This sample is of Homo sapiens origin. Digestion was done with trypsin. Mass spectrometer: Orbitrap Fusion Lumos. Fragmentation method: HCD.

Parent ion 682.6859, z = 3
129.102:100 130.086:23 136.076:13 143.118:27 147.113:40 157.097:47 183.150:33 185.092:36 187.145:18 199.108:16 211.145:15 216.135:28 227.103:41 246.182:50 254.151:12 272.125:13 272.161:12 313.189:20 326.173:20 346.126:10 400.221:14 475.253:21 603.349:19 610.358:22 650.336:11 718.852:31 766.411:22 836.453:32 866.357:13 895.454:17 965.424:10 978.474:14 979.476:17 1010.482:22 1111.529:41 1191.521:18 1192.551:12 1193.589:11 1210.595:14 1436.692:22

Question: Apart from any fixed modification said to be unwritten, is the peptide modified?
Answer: Modifications to report: none.

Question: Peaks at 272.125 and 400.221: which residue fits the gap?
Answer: For a gap of 128.096, the match is lysine (K), with residue mass 128.095.

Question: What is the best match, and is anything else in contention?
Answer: SPSKPLPEVTDEYKNDVK
Match confidence: very strong, 99%

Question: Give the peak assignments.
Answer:
129.102  y1-H2O
130.086  y1-NH3
136.076  Y immonium
147.113  y1
157.097  a2
183.150  internal PL-CO
185.092  b2
199.108  internal PE-CO
211.145  internal PL
216.135  internal SK
227.103  internal PE
246.182  y2
272.125  b3
313.189  internal PSK
326.173  internal PEV
346.126  internal TDE
400.221  b4
475.253  y4
603.349  y5
610.358  b6
718.852  y12²⁺
766.411  y6
836.453  b8
895.454  y7
1010.482  y8
1111.529  y9
1210.595  y10
1436.692  y12

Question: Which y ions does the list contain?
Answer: y1, y2, y4, y5, y6, y7, y8, y9, y10 and y12.